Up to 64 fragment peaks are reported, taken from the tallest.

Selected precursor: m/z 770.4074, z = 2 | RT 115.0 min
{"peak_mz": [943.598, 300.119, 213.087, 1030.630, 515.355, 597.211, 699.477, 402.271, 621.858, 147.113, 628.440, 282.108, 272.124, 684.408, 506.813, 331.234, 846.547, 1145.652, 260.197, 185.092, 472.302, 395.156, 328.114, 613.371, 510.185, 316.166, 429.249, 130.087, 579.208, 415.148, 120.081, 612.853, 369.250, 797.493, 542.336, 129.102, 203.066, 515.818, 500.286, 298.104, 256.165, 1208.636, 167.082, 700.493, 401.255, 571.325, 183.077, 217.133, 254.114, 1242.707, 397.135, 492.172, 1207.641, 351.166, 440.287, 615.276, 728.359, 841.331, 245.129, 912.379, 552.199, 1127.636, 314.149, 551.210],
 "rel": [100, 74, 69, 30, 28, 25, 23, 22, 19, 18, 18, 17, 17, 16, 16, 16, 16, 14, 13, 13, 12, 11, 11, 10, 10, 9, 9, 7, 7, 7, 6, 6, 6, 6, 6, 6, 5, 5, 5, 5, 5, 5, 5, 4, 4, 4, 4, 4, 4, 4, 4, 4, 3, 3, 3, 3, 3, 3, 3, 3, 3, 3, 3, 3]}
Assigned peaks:
| m/z | ion |
|---|---|
| 147.11 | y_1 |
| 260.20 | y_2 |
| 331.23 | y_3 |
| 402.27 | y_4 |
| 515.36 | y_5 |
| 628.44 | y_6 |
| 699.48 | y_7 |
| 846.55 | y_8 |
| 943.60 | y_9 |
| 472.30 | y_9^2+ |
| 1030.63 | y_10 |
| 515.82 | y_10^2+ |
| 1145.65 | y_11 |
| 1242.71 | y_12 |
| 621.86 | y_12^2+ |
| 183.08 | b_2 |
| 298.10 | b_3 |
| 395.16 | b_4 |
| 510.19 | b_5 |
| 597.21 | b_6 |
| 841.33 | b_8 |
| 912.38 | b_9 |
| 129.10 | y_1-18 |
| 130.09 | y_1-17 |
| 506.81 | y_10-18^2+ |
| 1127.64 | y_11-18 |
| 612.85 | y_12-18^2+ |
| 492.17 | b_5-18 |
| 579.21 | b_6-18 |
| 167.08 | int. SP-18 |
| 185.09 | int. SP |
| 203.07 | int. DS |
| 213.09 | int. DP |
| 217.13 | int. PF-28 |
| 245.13 | int. PF |
| 256.17 | int. LAA |
| 282.11 | int. PDS-18 |
| 300.12 | int. PDS |
| 316.17 | int. PFA |
| 328.11 | int. DPD |
| 369.25 | int. AILA |
| 415.15 | int. DPDS |
| 429.25 | int. PFAI |
| 542.34 | int. PFAIL |
| 613.37 | int. PFAILA |
| 615.28 | int. PDSPFA |
| 120.08 | immonium F |
Likeliest peptide: [Gln->pyro-Glu]-QADPDSPFAILAALK (secure)
Modifications: cyclisation to pyroglutamate on the N-terminus
Calculated mass: 1538.7981 Da
Precursor mass error: +1.4 ppm
Backbone bonds with an ion: 13 of 14
Source protein: Helicase domain protein (Pden_1828, A1B331)
Organism: Paracoccus denitrificans
Stretches of unproven order: Q1-A2

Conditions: Sample organism: Paracoccus denitrificans SD1. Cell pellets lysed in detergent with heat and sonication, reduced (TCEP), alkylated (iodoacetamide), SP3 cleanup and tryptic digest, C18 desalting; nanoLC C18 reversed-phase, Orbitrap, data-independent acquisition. Recorded for this sample: material: cells. Cleavage enzyme: trypsin. Acquired on Orbitrap Exploris 480 with HCD.